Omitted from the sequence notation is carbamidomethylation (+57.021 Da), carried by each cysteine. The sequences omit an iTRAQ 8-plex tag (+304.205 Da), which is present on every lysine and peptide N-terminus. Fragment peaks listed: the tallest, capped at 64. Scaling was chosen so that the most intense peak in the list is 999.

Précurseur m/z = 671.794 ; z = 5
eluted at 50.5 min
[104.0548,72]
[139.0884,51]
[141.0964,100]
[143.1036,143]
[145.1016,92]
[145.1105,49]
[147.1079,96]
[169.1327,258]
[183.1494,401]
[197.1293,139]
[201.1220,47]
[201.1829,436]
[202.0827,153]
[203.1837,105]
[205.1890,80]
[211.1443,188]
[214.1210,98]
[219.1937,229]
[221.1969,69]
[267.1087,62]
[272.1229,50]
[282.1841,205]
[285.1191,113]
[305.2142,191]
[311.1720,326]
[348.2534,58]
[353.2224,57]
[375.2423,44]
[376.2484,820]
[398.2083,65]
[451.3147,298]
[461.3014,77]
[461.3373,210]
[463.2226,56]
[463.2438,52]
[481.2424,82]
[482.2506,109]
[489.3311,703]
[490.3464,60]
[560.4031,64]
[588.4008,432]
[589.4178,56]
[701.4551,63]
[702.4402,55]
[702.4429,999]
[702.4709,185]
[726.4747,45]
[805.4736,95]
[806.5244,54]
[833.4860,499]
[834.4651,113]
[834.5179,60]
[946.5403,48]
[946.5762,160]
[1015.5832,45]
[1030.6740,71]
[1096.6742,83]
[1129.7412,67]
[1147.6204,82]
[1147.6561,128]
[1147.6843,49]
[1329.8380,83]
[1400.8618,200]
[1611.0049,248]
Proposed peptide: ALVNMISNPVNSTVPIAAEVFKK
Certainty: near certain
Theoretical neutral mass: 3353.9513 Da | Explained intensity: 66% | Residues whose order the peaks leave open: S7-N8, P9-V14, P15-I16, A18-E19, F21-K22
Annotated peaks:
702.4429,b(4)
376.2484,b(1)
489.3311,b(2)
833.4860,b(5)
588.4008,b(3)
183.1494,int PI-CO
311.1720,int NPV
451.3147,y(1)
169.1327,int PV-CO
1611.0049,y(9)
461.3373,a(2)
1400.8618,y(7)
305.2142,intact tag
211.1443,int PI
946.5762,b(6)
202.0827,int SN
197.1293,int PV
1147.6561,b(8)
1329.8380,y(6)
104.0548,imm M
1030.6740,y(3)
1129.7412,y(4)
560.4031,a(3)
348.2534,a(1)
272.1229,int AAE
201.1220,int IS
1015.5832,b(7)-H2O

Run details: Taxon: Arachis hypogaea. Experimental condition: run type: fraction series; material: shell; extract: high-pH reversed-phase peptide fraction; itraq channels: mixed treatment conditions. Digestion of the proteins employed trypsin. Instrument used: TripleTOF 5600.